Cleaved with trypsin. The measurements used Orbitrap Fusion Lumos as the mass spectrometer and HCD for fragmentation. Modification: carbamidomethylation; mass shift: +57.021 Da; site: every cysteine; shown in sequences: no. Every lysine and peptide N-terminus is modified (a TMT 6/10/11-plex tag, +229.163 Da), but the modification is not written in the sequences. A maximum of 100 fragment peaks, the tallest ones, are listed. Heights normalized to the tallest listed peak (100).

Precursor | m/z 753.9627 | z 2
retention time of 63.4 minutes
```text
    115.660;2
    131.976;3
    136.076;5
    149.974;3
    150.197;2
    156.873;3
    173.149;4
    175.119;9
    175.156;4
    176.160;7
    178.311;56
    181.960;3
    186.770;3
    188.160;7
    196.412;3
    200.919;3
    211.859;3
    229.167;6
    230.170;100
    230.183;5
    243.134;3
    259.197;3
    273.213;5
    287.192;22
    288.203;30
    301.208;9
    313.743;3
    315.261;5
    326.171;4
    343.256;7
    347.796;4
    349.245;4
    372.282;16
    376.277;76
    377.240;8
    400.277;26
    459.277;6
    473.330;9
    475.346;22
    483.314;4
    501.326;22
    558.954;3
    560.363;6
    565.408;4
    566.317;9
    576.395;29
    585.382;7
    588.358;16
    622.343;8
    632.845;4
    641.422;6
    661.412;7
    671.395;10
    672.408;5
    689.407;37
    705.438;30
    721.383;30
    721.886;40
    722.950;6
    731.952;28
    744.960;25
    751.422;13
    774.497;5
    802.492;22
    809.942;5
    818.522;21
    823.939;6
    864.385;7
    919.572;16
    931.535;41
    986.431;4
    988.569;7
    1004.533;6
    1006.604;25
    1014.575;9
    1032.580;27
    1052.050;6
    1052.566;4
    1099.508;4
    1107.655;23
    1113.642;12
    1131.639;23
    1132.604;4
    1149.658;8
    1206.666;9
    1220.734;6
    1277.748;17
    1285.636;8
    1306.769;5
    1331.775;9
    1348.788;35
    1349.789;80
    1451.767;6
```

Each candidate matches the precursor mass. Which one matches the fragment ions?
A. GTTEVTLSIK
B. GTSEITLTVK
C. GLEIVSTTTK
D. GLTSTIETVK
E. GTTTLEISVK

D. Number of matched b and y ions: 6 for A, 8 for B, 6 for C, 17 for D and 6 for E.

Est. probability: 99%
Annotated peaks: {"230.17": "cleaved tag", "376.28": "y1", "931.54": "b7", "689.41": "b5", "705.44": "y4", "576.40": "y3", "1032.58": "b8", "400.28": "b2", "744.96": "parent-H2O^2+", "1006.60": "y7", "1107.66": "y8", "802.49": "b6", "287.19": "b1", "501.33": "b3", "475.35": "y2", "818.52": "y5", "372.28": "a2", "919.57": "y6", "588.36": "b4", "1113.64": "b9-H2O", "671.40": "b5-H2O", "1014.58": "b8-H2O", "473.33": "a3", "661.41": "a5", "1220.73": "y9", "560.36": "a4", "774.50": "a6", "483.31": "b3-H2O", "259.20": "a1", "243.13": "IE internal"}